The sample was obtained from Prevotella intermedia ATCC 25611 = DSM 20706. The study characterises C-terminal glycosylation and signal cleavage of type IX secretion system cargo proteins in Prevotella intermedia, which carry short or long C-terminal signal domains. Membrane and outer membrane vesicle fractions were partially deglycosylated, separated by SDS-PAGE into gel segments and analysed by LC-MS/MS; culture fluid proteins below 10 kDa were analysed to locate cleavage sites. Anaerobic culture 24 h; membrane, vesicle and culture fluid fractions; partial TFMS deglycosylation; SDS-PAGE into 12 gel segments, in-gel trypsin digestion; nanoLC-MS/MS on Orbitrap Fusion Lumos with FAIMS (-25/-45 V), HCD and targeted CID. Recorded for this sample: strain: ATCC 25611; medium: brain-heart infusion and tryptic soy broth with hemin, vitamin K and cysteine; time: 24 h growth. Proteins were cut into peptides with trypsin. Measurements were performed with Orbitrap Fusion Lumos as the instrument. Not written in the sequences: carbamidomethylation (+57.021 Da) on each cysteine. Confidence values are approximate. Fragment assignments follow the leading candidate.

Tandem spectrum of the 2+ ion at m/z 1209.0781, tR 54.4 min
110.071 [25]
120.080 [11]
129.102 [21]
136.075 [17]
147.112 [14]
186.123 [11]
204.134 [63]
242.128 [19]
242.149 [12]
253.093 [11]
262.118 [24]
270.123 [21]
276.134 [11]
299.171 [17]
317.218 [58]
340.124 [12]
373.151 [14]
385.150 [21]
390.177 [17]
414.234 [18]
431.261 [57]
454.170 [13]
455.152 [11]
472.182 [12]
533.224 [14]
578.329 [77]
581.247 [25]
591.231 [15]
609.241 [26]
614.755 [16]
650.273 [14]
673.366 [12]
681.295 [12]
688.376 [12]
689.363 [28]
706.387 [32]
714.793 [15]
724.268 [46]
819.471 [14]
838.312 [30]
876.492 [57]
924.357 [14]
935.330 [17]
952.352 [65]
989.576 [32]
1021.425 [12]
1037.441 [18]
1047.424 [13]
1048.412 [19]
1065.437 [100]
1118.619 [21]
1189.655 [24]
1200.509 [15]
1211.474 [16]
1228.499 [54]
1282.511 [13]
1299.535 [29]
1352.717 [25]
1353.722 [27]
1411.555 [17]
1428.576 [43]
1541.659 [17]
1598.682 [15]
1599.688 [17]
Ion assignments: 110.071 (Imm-H), 120.080 (Imm-F), 129.102 (y1-H2O), 136.075 (Imm-Y), 147.112 (y1), 186.123 (y2-H2O), 204.134 (y2), 242.128 (a2), 242.149 (internal LQ), 253.093 (internal HD), 262.118 (internal FN), 270.123 (b2), 276.134 (internal QF), 299.171 (internal GLQ), 317.218 (y3), 340.124 (internal DSH), 385.150 (b3), 390.177 (internal QFN), 414.234 (y4-NH3), 431.261 (y4), 454.170 (b4-H2O), 455.152 (internal DSHD), 472.182 (b4), 578.329 (y5), 581.247 (a5), 591.231 (b5-H2O), 609.241 (b5), 614.755 (b10++), 650.273 (b11++), 689.363 (y6-NH3), 706.387 (y6), 714.793 (b12++), 724.268 (b6), 819.471 (y7), 838.312 (b7), 876.492 (y8), 924.357 (a8), 935.330 (b8-NH3), 952.352 (b8), 989.576 (y9), 1037.441 (a9), 1047.424 (b9-H2O), 1048.412 (b9-NH3), 1065.437 (b9), 1118.619 (y10), 1189.655 (y11), 1200.509 (a10), 1211.474 (b10-NH3), 1228.499 (b10), 1282.511 (b11-NH3), 1299.535 (b11), 1352.717 (y12), 1353.722 (y12 isotope), 1411.555 (b12-NH3), 1428.576 (b12), 1541.659 (b13), 1598.682 (b14), 1599.688 (b14 isotope)
First choice: (+26.02)-GWDSHDNNLYAELGLQFNLGK
Confidence: highly likely, 85%
Competing matches: anything else (less likely, 15%)
Mass error: -1.3 ppm
Explained intensity: 95%
Measured neutral mass: 2416.142 Da